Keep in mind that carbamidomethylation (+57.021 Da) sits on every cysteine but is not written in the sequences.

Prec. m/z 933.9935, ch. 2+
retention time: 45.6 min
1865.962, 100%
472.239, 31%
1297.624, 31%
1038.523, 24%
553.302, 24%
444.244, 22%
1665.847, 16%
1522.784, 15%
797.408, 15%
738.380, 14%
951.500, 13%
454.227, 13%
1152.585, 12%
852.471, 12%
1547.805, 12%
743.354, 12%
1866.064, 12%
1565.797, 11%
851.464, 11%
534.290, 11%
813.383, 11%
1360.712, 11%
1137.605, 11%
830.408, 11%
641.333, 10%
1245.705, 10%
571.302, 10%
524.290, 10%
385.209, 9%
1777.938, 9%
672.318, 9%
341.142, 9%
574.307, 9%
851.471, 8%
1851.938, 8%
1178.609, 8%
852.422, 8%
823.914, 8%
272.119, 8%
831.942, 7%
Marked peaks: 534.290 (b4) | 738.380 (b6 +FG) | 851.464 (b7 +I) | 1152.585 (b10 +TAE) | 1522.784 (b14) | 797.408 (b15++ +A) | 1777.938 (b17 +AL) | 852.471 (b7 M+1)
Proposed sequence: LYKEFGITAEAVAEAALA
Chance of being right: 90%
Molecular formula: C86H135N19O27; Precursor error: -2.7 ppm; From protein: Transketolase (CCNA_03735, A0A0H3CFS6); Protein positions: 636-653; Protein's organism: Caulobacter vibrioides; Precursor neutral mass: 1865.972 Da
Further peaks fit a co-eluting peptide: GVDSIVCVSVNDVFVMK, 2+, precursor 934.47. Ions: 472.239 (b5) | 524.290 (y4) | 830.408 (b8) | 852.422 (y7) | 951.500 (y8) | 1038.523 (y9) | 1297.624 (y11)

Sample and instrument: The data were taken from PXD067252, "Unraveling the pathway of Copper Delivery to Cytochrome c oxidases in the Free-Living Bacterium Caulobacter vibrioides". The biological source of the sample is Caulobacter vibrioides NA1000. Conditions of this sample: strain: NA1000; material: whole cells. Protein cleavage by trypsin. Spectra were acquired on timsTOF Pro.